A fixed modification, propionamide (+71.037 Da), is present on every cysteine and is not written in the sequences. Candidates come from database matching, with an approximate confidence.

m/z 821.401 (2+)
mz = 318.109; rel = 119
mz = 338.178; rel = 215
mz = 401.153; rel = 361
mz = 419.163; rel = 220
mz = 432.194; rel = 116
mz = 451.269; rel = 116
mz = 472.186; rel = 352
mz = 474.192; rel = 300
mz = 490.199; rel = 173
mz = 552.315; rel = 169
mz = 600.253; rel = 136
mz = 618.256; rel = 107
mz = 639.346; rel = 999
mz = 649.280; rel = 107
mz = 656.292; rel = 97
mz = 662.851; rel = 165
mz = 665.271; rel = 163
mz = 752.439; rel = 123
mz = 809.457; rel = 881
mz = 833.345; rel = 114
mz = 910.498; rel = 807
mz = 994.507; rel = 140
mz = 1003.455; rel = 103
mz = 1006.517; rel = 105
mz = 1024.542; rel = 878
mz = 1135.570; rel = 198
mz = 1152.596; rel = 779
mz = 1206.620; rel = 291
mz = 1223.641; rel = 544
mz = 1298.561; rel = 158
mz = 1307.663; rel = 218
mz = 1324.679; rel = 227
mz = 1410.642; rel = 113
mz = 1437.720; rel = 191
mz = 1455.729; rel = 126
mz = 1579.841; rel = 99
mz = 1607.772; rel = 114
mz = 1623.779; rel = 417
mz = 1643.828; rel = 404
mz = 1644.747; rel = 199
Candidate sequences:
#1 DAMTAQNTGISTLYR, probability 99%
Molecular formula: C68H112N20O25S; Matched intensity: 79%; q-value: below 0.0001; From protein: Catenin delta-2 (CTNND2, Q9UQB3); Organism: Homo sapiens; Stretches of unproven order: D1-A2, Y14-R15
Ion assignments:
ion	m/z
y2	338.178
y3	451.269
y4	552.315
y5	639.346
y6	752.439
y7	809.457
y8	910.498
y9	1024.542
y10	1152.596
y11	1223.641
y12	1324.679
y12(2+)	662.851
y13	1455.729
b3	318.109
b4	419.163
b5	490.199
b6	618.256
b8	833.345
b10	1003.455
y9-18	1006.517
y10-17	1135.570
y11-17	1206.620
y12-17	1307.663
y13-18	1437.720
b4-18	401.153
b5-18	472.186
b6-18	600.253
int(MTAQ)	432.194

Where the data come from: This one is from Homo sapiens. Experimental condition: material: cerebral cortex; clinical group: Alzheimer disease; extract: sarkosyl-insoluble fraction. Cleavage enzyme: trypsin. Source instrument: timsTOF Pro.